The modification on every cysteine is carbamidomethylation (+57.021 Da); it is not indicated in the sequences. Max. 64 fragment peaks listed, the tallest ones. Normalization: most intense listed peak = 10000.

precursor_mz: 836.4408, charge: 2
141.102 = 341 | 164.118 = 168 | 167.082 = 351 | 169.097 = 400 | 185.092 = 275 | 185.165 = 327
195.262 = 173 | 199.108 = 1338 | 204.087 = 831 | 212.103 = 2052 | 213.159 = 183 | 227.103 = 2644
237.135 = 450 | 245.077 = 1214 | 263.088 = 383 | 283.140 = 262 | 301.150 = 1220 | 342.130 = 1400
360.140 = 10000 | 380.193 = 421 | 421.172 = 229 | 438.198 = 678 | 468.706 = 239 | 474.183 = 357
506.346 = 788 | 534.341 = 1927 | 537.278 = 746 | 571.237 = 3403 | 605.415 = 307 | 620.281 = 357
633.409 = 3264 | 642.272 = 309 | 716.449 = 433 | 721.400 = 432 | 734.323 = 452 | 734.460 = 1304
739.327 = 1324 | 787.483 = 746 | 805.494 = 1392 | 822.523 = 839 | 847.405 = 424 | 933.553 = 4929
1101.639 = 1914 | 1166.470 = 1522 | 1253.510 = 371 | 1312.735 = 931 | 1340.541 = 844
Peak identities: y2 +ED (263.088) | y3 +P (360.140) | y4 +N (474.183) | y5 +P (571.237) | y6 +A (642.272) | y7 +P (739.327) | b2 +VI (213.159) | b5 +LAH (534.341) | b6 +V (633.409) | b7 +T (734.460) | b8 +A (805.494) | b9 +Q (933.553) | b11 +PA (1101.639) | b13 +PN (1312.735) | y2-H2O (245.077) | y3-H2O (342.130) | b7-H2O (716.449) | b8-H2O (787.483) | a2 (185.165) | a5 (506.346) | a6 (605.415) | internal-PA-CO (141.102) | internal-PA (169.097) | internal-PE-CO (199.108) | internal-PN (212.103) | internal-PE (227.103) | internal-HV (237.135) | internal-APN (283.140) | internal-TAQ (301.150) | internal-PAPN (380.193) | internal-PNPE (438.198)
Putative peptide: VILAHVTAQPAPNPED (high)
Molecular formula: C74H118N20O24 | Precursor error: +2.5 ppm | Bonds covered: 11 of 15 | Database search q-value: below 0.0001 | Protein match: Alpha-2-macroglobulin (A2M, Q7SIH1) | Protein positions: 1249-1264 | Organism: Bos taurus | Neutral mass: 1670.867 Da | Stretches of unproven order: V1-I2, L3-H5, E15-D16

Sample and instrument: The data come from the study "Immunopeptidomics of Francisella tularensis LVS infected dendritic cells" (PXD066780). The study identifies MHC class II peptides from Francisella tularensis presented by mouse bone marrow-derived dendritic cells infected with the LVS strain or its dsbA deletion mutant, with lipopolysaccharide-stimulated uninfected cells as controls. It also compares the proteomes of in vitro cultured LVS and LVS dsbA mutant bacteria by label-free quantitation. Protease treatment was omitted before the peptides were measured. Instrument of acquisition: Q Exactive.